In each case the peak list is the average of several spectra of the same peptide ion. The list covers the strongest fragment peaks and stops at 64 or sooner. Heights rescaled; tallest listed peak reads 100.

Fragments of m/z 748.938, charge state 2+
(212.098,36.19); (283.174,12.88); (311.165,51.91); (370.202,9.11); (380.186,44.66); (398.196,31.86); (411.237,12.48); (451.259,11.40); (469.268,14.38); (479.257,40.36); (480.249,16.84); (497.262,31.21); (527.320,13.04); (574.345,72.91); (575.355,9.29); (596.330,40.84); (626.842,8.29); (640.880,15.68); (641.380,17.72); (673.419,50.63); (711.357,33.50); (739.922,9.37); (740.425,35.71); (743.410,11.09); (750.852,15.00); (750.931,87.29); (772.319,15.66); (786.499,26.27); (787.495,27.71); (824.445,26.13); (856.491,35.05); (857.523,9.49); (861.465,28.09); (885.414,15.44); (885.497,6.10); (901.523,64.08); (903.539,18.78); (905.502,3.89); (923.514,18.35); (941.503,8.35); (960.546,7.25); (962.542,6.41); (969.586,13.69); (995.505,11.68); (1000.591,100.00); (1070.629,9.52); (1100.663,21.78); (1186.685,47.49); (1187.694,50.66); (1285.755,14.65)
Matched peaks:
574.345	y5
673.419	y6
786.499	y7
901.523	y8
451.259	y8^2+
1000.591	y9
1186.685	y11
1285.755	y12
212.098	b2
311.165	b3
398.196	b4
497.262	b5
596.330	b6
711.357	b7
824.445	b8
923.514	b9
380.186	b4-18
479.257	b5-18
480.249	b5-17
905.502	b9-18
283.174	a3
370.202	a4
469.268	a5
739.922	precursor-18^2+
740.425	precursor-17^2+
575.355	y5 iso1
1187.694	y11 iso1
Top candidate: PNVSVVDLVINTVK
Match confidence: 0.99
Other candidates: none close
PTMs: none | Elemental formula: C67H117N17O21 | Calculated mass: 1495.8610 Da | Share of listed intensity explained: 69% | Cleavages seen: 8 of 13

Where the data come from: The sample was taken from Zea mays. Fragmentation: CID.